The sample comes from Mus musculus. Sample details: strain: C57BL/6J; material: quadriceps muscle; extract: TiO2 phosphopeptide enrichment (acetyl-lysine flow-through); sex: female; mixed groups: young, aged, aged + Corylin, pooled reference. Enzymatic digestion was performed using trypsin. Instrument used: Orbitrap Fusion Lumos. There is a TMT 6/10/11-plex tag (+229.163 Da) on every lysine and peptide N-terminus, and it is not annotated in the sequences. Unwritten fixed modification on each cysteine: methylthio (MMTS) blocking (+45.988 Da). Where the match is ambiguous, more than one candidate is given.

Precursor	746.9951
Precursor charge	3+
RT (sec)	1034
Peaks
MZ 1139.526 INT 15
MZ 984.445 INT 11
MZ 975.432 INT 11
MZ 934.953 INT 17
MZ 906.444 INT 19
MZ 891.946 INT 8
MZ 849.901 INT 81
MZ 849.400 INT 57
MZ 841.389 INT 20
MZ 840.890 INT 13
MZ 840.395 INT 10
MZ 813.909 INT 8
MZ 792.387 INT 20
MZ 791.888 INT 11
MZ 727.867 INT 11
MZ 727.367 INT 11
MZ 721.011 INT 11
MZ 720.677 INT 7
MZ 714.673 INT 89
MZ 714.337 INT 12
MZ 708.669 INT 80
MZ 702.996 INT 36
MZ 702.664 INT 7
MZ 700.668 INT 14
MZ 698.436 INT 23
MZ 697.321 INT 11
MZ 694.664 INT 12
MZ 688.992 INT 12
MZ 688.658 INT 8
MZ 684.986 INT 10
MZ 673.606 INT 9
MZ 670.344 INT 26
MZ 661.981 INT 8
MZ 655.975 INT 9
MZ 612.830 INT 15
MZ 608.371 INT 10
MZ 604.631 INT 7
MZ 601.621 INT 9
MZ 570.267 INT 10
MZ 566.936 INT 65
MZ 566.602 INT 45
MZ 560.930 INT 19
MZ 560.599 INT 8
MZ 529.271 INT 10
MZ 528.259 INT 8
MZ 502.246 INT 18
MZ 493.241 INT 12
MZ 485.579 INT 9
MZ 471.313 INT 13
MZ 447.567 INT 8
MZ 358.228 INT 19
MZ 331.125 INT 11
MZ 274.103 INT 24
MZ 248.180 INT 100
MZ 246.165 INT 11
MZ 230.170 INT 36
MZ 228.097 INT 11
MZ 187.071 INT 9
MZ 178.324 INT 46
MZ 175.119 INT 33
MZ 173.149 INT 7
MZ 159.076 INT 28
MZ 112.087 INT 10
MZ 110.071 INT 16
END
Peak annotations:
110.071: H immonium
112.087: R-NH3 immonium
159.076: y2-H3PO4
230.170: whole tag
274.103: y3-H3PO4
331.125: y4-H3PO4
358.228: b1
471.313: b2
608.371: b3
612.830: b8²⁺
670.344: b9²⁺
714.337: precursor-H3PO4³⁺
727.367: b10²⁺
727.867: b10²⁺ isotope
791.888: b11²⁺
792.387: b11²⁺ isotope
840.395: b12-H2O²⁺
840.890: b12-NH3²⁺
841.389: b12-NH3²⁺ isotope
849.400: b12²⁺
849.901: b12²⁺ isotope
Possible identities: {"QLHGHREHDNEDLGDS(ph)A": "confident"}
Modified residues: phosphorylation on S16; Elemental formula: C85[13C]4H137N29[15N]O36P; Share of listed intensity explained: 34%; Bonds covered: 8 of 16; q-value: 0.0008; From protein: Histidine rich calcium binding protein (Hrc, G5E8J6); Termini: one end was not made by the enzyme; Order taken from the database: G4-H8, L13-A17